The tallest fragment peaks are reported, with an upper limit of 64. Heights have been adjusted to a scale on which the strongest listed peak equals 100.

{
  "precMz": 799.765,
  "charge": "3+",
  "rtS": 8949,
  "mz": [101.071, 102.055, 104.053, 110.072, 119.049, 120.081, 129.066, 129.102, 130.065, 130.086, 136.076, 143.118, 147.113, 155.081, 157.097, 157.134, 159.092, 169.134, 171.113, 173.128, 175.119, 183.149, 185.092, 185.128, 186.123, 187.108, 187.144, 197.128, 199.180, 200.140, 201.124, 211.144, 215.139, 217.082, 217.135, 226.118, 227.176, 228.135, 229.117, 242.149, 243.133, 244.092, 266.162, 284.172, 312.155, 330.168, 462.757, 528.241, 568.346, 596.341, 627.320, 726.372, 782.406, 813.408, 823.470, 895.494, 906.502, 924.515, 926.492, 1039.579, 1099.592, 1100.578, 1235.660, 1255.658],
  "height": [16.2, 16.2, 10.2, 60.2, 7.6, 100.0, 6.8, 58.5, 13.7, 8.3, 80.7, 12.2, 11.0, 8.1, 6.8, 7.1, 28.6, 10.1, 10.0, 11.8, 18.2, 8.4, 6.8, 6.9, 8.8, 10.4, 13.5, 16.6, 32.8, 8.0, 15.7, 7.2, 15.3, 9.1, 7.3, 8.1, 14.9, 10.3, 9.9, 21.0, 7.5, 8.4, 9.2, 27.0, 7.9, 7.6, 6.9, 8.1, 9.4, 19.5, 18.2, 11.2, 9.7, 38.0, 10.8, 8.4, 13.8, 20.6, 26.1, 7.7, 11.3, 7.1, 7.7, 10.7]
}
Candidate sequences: {"[Carbamidomethyl]-AVTAMGILNTIDTLLSVVEDHK": "60%", "AVTAM[Carbamidomethyl]GILNTIDTLLSVVEDHK": "15%"}
Interpreted peaks under the best match: a1+ = 101.071, E immonium = 102.055, M immonium = 104.053, H immonium = 110.072, b1+ = 129.066, y1-H2O+ = 129.102, y1-NH3+ = 130.086, y1+ = 147.113, a2+ = 200.140, b2+ = 228.135, y2-H2O+ = 266.162, y2+ = 284.172, int(TID-H2O) = 312.155, int(TID) = 330.168, y4+ = 528.241, y6+ = 726.372, y7+ = 813.408, y8+ = 926.492, y9+ = 1039.579, y11+ = 1255.658

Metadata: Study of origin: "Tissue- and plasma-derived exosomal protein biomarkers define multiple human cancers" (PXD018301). The study's record names Homo sapiens and Mus musculus. Proteolysis: trypsin. Fragmentation = HCD.